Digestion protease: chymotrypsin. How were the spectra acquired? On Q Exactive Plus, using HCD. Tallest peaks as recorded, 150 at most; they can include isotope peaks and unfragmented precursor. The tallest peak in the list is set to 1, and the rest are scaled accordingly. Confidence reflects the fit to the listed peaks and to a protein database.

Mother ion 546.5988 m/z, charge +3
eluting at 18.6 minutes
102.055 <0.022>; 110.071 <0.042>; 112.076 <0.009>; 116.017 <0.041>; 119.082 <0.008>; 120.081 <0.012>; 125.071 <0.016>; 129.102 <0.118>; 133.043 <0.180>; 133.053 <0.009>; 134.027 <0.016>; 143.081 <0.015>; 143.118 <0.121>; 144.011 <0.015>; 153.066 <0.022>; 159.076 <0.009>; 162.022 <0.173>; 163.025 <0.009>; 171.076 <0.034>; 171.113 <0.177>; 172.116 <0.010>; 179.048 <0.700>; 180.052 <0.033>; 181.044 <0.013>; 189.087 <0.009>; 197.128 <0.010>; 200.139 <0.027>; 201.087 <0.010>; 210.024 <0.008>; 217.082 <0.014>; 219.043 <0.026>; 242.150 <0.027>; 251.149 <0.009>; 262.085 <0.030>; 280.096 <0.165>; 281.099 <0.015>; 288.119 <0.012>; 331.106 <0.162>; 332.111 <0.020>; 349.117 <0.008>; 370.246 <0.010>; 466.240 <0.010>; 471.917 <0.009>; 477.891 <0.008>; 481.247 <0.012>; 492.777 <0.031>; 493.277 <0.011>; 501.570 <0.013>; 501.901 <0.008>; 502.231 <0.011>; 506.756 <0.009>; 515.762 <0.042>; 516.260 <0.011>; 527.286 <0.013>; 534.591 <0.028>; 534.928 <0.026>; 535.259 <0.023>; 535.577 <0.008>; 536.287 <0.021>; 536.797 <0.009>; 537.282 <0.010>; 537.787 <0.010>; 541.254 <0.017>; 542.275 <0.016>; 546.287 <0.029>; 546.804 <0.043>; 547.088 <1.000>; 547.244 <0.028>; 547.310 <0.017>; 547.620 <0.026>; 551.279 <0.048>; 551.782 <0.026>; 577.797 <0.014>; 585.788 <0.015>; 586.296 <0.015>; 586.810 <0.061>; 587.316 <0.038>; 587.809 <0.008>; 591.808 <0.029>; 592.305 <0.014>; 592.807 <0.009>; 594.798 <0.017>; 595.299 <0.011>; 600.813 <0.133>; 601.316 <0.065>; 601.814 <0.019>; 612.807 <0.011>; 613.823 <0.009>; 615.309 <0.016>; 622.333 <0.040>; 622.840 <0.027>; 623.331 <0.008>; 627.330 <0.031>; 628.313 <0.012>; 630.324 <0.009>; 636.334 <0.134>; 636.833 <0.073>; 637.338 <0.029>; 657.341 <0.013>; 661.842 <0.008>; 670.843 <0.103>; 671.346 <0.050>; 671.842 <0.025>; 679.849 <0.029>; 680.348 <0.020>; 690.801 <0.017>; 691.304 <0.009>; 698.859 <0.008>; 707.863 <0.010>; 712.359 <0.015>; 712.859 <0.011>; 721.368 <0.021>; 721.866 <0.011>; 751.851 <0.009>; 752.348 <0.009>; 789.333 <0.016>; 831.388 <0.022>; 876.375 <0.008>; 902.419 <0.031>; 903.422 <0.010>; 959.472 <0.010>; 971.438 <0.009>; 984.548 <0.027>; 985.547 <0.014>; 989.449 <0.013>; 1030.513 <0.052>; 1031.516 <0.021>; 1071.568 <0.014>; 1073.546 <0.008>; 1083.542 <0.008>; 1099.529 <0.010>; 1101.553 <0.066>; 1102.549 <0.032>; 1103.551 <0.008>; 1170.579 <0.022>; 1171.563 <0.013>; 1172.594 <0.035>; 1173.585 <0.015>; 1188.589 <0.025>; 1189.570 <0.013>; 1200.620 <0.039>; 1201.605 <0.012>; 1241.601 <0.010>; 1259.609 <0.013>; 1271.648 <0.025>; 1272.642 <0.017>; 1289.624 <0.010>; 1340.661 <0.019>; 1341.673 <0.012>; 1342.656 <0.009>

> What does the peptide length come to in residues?
The peptide is 15 residues long.

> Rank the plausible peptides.
VAAKIRTEDSEASTC[+57.0215] (99%)

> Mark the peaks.
102.055 E immonium, 133.043 C(cam) immonium, 143.081 internal AA, 143.118 a2, 159.076 internal AS, 171.076 internal ST-H2O, 171.113 b2, 172.116 b2 M+1, 179.048 y1, 180.052 y1 M+1, 189.087 internal ST, 200.139 internal AK, 201.087 internal EA, 217.082 internal SE, 242.150 b3, 262.085 y2-H2O, 280.096 y2, 281.099 y2 M+1, 288.119 internal SEA, 332.111 internal EDS, 349.117 y3-H2O, 370.246 b4, 492.777 b9++, 493.277 b9++ M+1, 527.286 b10-H2O++, 536.287 b10++, 591.808 b11-H2O++, 592.305 b11-H2O++ M+1, 592.807 b11-H2O++ M+2, 600.813 b11++, 601.316 b11++ M+1, 601.814 b11++ M+2, 627.330 b12-H2O++, 636.334 b12++, 636.833 b12++ M+1, 637.338 b12++ M+2, 670.843 b13-H2O++, 671.346 b13-H2O++ M+1, 671.842 b13-H2O++ M+2, 679.849 b13++, 680.348 b13++ M+1, 721.368 b14-H2O++, 721.866 b14-H2O++ M+1, 984.548 b9, 985.547 b9 M+1, 1200.620 b11, 1271.648 b12, 1272.642 b12 M+1

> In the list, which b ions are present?
b2, b3, b4, b9, b10, b11, b12 and b13.